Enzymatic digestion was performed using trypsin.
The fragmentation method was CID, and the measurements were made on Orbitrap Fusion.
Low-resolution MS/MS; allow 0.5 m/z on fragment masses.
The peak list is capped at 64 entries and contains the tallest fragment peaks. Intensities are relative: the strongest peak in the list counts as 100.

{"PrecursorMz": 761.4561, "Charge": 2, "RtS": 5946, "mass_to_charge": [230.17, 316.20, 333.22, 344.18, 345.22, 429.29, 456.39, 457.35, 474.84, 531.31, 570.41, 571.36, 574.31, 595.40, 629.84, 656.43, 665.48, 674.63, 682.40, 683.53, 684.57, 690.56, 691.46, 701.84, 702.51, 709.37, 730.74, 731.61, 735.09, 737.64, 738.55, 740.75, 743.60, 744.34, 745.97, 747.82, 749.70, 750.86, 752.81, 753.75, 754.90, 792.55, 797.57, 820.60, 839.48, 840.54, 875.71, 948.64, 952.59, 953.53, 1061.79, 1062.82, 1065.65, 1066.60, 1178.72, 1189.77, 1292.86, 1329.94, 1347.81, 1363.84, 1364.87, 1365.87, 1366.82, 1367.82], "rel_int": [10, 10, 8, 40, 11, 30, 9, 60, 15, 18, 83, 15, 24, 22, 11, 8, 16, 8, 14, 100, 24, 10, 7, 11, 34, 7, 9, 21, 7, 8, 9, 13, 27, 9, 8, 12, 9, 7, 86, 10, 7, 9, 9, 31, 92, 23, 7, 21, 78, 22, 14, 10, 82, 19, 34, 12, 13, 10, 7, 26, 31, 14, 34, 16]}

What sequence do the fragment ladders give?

The precursor at m/z 761.4561 with charge 2+ has a neutral mass of 1520.898 Da.

Reading the y ions from the C-terminus, with water plus a proton (19.018) as the start:
y? 333.22: +314.20 = tentatively Q + W, order unknown
y? 574.31: +241.09 = tentatively L/I + Q, order unknown
y? 702.51: +128.20 = Q
y? 839.48: +136.97 = H
y? 952.59: +113.11 = L/I
y? 1065.65: +113.06 = L/I
y? 1178.72: +113.07 = L/I
From the last y ion to the intact peptide (MH+): 343.18 = N with the terminal +229.16

The b series is read from the N-terminus and starts from a proton (1.007):
b1 344.18: +343.17 = N with the terminal +229.16
b2 457.35: +113.17 = L/I
b3 570.41: +113.06 = L/I
b4 683.53: +113.12 = L/I
b5 820.60: +137.07 = H
b6 948.64: +128.04 = Q
b7 1061.79: +113.15 = L/I
b8 1189.77: +127.98 = Q
b10 1347.81: +158.04 = tentatively A + S, or G + T, order unknown
End of the b ladder to MH+ - H2O: 156.08 = R

Sequence with mass gaps: (+229.16)-NLLLHQLQ<gap 158.04>R. Leu and Ile weigh the same, so both are written L.

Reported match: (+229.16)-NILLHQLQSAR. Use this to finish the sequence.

158.04: SA, 158.069 by calculation
Its calculated mass is 1520.899 Da, and the precursor gives 1520.898.

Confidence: 99%
Matched peaks:
a_1 or y_3-NH3	316.20
y_3	333.22
b_1	344.18
a_2	429.29
b_2	457.35
b_6 2+	474.84
b_3	570.41
b_3 iso1	571.36
y_5	574.31
b_8 2+	595.40
b_4-H2O	665.48
b_10 2+	674.63
b_4	683.53
b_4 iso1	684.57
y_6	702.51
precursor-H2O 2+	752.81
a_5	792.55
b_5	820.60
y_7	839.48
y_7 iso1	840.54
b_6	948.64
y_8	952.59
y_8 iso1	953.53
b_7	1061.79
b_7 iso1	1062.82
y_9	1065.65
y_9 iso1	1066.60
y_10	1178.72
b_8	1189.77
b_10	1347.81